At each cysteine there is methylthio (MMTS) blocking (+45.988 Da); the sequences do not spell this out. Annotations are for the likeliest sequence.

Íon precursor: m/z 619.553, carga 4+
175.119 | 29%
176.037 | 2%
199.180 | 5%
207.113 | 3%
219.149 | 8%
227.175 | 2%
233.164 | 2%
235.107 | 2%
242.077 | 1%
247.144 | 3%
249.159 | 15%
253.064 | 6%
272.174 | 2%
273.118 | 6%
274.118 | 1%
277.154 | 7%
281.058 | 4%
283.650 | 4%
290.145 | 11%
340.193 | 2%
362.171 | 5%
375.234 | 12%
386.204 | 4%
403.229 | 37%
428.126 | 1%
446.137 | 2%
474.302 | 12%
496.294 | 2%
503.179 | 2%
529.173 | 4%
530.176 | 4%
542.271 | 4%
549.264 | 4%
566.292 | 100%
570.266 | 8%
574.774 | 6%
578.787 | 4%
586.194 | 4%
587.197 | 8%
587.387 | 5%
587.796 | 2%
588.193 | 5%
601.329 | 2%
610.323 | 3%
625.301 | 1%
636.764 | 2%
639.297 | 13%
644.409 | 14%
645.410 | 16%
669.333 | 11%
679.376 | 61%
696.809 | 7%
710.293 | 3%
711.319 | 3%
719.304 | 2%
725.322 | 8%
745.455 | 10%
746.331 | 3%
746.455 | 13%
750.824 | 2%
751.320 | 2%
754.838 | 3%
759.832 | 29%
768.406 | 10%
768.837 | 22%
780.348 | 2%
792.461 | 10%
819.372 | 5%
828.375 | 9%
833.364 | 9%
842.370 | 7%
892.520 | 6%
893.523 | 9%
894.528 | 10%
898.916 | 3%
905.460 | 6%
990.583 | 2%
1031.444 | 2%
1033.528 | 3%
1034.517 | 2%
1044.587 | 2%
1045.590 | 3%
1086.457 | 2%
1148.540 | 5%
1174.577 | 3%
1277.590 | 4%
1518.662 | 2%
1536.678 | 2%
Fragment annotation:
175.119 → y1 +R
290.145 → y2 +D
403.229 → y3 +I
566.292 → y4 +Y
283.650 → y4^2
679.376 → y5 +L
340.193 → y5^2
792.461 → y6 +L
247.144 → b2 +VF
362.171 → b3 +D
570.266 → b5 +AH
669.333 → b6 +V
768.406 → b7 +V
905.460 → b8 +H
1033.528 → b9 +Q
1148.540 → b10 +D
574.774 → b10^2
1277.590 → b11 +E
639.297 → b11^2
696.809 → b12^2 +N(+0.98)
725.322 → b13^2 +G
1536.678 → b14 +S
768.837 → b14^2
842.370 → b15^2 +F
898.916 → b16^2 +L
273.118 → y2-17
386.204 → y3-17
549.264 → y4-17
1518.662 → b14-18
759.832 → b14-18^2
833.364 → b15-18^2
219.149 → a2
542.271 → a5
199.180 → int. LL-28
207.113 → int. SF-28
227.175 → int. LL
235.107 → int. SF
249.159 → int. LY-28
277.154 → int. LY
Assignment: VFDAHVVHQDEN(+0.98)GSFLLYIDR (confidence 0.98)
Modified residues: deamidation on N12
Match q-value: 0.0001
From protein: 3-isopropylmalate dehydratase (LEU1, P07264)
Neutral mass: 2474.183 Da
Stretches of unproven order: V1-F2, A4-H5

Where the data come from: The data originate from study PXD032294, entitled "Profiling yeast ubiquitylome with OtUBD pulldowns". Organism(s): Saccharomyces cerevisiae. Recorded for this sample: material: whole cell lysate, affinity pulldown eluate; medium: YPD; time: mid-exponential phase. Protease: trypsin. Data acquired on Q Exactive.